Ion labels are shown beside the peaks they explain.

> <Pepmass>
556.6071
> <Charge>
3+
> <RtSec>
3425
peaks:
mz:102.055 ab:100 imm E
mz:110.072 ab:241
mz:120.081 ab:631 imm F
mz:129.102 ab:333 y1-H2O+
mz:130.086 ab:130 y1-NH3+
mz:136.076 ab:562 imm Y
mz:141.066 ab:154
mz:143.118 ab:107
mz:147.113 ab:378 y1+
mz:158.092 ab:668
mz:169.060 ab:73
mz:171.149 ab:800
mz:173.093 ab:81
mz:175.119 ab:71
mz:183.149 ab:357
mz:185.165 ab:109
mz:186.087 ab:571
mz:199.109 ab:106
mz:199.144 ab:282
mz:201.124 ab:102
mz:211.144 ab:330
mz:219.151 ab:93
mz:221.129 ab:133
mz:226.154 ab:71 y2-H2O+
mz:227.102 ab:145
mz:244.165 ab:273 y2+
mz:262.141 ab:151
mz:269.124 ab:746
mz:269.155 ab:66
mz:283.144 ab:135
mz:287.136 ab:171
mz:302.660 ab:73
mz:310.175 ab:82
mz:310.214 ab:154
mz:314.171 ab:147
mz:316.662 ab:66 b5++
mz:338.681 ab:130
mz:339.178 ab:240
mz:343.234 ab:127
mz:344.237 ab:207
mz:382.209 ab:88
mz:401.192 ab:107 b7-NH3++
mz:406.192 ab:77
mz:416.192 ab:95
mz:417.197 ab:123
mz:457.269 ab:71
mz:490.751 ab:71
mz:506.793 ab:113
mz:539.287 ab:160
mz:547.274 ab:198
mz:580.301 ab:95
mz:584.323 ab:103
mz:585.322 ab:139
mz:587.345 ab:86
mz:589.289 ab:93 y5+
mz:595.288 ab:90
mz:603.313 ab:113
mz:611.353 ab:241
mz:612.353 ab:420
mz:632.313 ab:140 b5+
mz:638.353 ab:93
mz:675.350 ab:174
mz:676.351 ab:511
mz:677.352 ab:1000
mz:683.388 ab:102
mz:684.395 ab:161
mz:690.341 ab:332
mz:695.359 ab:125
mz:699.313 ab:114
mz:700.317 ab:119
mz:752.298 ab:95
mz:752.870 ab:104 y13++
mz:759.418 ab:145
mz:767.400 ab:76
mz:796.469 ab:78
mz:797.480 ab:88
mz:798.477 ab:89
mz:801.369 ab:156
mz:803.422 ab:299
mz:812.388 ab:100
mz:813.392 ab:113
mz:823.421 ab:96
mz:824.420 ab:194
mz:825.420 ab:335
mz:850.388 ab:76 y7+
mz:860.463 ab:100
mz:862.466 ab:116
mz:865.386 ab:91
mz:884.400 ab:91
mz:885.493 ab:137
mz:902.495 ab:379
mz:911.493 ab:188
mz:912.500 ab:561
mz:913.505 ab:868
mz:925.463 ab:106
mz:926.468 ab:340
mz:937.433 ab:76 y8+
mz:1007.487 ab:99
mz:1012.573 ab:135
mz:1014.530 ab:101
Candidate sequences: {"YSRPQVSFNDETPK": "90%"}
Mods: none
Calculated mass: 1666.7951 Da
Mass error: +2.6 ppm
Intensity explained: 16%
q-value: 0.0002
Order not fixed by the main ion series: S2-Q5, F8-N9, D10-T12

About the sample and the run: Protease: trypsin. MS/MS fragmentation: HCD.